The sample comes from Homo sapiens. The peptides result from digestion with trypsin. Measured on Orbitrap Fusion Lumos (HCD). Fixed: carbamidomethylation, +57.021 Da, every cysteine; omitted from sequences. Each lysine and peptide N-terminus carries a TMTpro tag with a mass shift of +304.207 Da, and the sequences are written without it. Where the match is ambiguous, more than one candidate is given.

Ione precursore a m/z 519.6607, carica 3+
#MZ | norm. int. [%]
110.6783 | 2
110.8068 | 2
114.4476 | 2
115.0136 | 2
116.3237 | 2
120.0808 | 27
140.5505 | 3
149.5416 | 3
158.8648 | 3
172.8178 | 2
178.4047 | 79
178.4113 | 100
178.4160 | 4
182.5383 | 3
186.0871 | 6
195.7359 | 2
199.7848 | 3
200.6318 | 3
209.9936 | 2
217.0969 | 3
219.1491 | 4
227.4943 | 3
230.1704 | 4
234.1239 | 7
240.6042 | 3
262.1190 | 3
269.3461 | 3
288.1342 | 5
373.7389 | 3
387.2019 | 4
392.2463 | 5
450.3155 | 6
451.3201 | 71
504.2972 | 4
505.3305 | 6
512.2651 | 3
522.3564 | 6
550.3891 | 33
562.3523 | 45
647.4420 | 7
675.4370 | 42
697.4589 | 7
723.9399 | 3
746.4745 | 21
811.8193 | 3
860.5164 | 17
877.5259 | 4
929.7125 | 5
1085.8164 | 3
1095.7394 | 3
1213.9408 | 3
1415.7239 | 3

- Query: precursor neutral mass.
  Taking the proton mass 1.00728 off the m/z and then multiplying by 3 gives 1555.960 Da.

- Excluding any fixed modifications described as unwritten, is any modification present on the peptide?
  No modifications to list.

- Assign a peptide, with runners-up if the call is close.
  SIGIANFVK
ID confidence: 99%

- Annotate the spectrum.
  imm(F)	120.0808
int AN	186.0871
int NF-CO	234.1239
int NF	262.1190
b1	392.2463
y1	451.3201
b2	505.3305
y2	550.3891
b3	562.3523
a4	647.4420
b4	675.4370
y3	697.4589
b5	746.4745
b6	860.5164

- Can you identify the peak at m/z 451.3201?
  The peak at m/z 451.3201 is the ion y1, which here means the last residue (K), charge 1+.

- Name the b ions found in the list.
  b1, b2, b3, b4, b5 and b6.